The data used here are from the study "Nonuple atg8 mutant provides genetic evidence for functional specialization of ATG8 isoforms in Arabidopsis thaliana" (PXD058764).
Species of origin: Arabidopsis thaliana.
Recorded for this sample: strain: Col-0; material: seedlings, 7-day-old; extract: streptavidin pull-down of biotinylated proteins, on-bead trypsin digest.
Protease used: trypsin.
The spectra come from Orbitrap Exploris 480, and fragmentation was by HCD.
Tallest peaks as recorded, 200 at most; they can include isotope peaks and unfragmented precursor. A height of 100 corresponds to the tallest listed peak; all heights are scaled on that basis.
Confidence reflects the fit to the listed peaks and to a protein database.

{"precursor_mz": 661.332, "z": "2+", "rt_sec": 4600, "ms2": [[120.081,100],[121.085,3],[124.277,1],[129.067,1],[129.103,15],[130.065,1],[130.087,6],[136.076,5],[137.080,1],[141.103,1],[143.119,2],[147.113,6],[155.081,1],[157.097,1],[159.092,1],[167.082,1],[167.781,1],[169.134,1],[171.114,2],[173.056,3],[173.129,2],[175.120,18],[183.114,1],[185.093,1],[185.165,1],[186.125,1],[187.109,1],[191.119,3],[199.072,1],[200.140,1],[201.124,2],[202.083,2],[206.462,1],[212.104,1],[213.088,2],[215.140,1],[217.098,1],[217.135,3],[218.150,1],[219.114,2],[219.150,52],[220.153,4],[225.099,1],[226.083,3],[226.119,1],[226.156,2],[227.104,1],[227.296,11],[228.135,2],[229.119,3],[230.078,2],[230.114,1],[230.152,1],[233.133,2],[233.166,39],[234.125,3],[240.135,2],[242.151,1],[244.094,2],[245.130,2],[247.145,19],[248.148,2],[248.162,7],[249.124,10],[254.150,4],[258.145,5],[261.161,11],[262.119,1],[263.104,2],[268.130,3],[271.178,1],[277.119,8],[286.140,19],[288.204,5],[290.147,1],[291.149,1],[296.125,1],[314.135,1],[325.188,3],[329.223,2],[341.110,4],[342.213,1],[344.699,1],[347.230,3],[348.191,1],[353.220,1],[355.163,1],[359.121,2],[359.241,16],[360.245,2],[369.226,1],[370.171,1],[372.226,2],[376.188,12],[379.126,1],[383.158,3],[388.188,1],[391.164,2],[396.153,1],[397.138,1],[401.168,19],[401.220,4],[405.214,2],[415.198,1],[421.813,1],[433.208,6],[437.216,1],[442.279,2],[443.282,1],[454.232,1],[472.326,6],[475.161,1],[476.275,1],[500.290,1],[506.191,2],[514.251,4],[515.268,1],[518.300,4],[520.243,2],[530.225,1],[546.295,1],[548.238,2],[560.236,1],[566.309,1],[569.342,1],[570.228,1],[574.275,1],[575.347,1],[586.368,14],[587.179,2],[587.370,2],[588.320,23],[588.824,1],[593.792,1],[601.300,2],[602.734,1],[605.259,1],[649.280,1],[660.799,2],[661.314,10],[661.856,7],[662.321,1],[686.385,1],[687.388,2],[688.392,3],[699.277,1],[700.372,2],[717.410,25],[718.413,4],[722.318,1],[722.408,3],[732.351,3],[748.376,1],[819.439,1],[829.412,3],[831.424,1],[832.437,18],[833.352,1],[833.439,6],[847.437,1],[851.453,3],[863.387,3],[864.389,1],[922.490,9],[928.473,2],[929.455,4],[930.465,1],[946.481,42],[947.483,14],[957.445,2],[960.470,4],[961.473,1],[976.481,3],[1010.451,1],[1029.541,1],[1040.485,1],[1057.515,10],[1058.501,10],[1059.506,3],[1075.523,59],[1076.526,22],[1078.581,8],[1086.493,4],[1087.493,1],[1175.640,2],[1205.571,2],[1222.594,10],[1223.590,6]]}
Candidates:
1. VFENDMNIALR: 99%
Mods: none
Molecular formula: C57H92N16O18S
Calculated monoisotopic mass: 1320.6496 Da
Bond coverage: 10 of 10
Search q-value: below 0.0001
Labelled peaks: 175.120 y1, 288.204 y2, 359.241 y3, 472.326 y4, 586.368 y5, 717.410 y6, 832.437 y7, 946.481 y8, 1075.523 y9, 1222.594 y10, 247.145 b2, 376.188 b3, 605.259 b5, 271.178 y2-NH3, 342.213 y3-NH3, 569.342 y5-NH3, 928.473 y8-H2O, 929.455 y8-NH3, 1057.515 y9-H2O, 1058.501 y9-NH3, 1205.571 y10-NH3, 219.150 a2, 348.191 a3, 200.140 int NI-CO, 202.083 int ND-CO, 226.083 int EN-H2O, 228.135 int NI, 230.078 int ND, 244.094 int EN, 249.124 int FE-CO, 277.119 int FE, 341.110 int END-H2O, 359.121 int END, 391.164 int FEN, 475.161 int NDMN, 506.191 int FEND, 120.081 immonium F, 121.085 immonium F M+1, 220.153 a2 M+1, 248.148 b2 M+1, 360.245 y3 M+1, 587.370 y5 M+1, 718.413 y6 M+1, 833.439 y7 M+1, 930.465 y8-NH3 M+1, 947.483 y8 M+1, 1059.506 y9-NH3 M+1, 1076.526 y9 M+1, 1223.590 y10 M+1